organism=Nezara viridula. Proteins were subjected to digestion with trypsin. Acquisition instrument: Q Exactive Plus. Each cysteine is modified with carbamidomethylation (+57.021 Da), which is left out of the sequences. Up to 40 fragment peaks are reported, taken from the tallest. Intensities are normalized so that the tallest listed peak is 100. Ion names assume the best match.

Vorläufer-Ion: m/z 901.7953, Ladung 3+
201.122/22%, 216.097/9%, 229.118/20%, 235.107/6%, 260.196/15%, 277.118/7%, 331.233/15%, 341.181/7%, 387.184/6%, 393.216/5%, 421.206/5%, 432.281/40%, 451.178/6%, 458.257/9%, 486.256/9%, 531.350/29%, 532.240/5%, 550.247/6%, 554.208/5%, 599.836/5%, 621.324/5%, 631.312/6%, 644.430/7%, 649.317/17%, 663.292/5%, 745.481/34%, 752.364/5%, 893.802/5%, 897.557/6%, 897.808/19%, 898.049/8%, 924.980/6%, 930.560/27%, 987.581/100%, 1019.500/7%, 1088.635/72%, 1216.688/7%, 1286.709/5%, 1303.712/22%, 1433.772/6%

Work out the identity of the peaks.
260.196 y_2; 331.233 y_3; 432.281 y_4; 531.350 y_5; 644.430 y_6; 745.481 y_7; 930.560 y_9; 987.581 y_10; 1088.635 y_11; 1216.688 y_12; 1303.712 y_13; 229.118 b_2; 486.256 b_5; 649.317 b_6; 599.836 y_12-H2O++; 924.980 y_18-H2O++; 631.312 b_6-H2O; 1019.500 b_10-H2O; 201.122 a_2; 458.257 a_5; 621.324 a_6; 216.097 internal SQ; 235.107 internal SF; 277.118 internal FE; 387.184 internal ESGL; 421.206 internal SGLY; 451.178 internal SSFE

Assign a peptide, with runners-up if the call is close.
VESGLYSTLSSFESQTGGQTIVTALK
Confidence: 0.99

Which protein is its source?
Uncharacterized protein (NEZAVI_LOCUS5859, A0A9P0H558), residues 210 to 235.

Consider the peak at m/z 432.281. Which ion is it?
m/z 432.281 = y_4; the last 4 residues (TALK), charge 1+.

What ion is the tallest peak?
Assignment for m/z 987.581: y_10, i.e. the last 10 residues (GGQTIVTALK), charge 1+.

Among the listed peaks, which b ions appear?
b2, b5 and b6.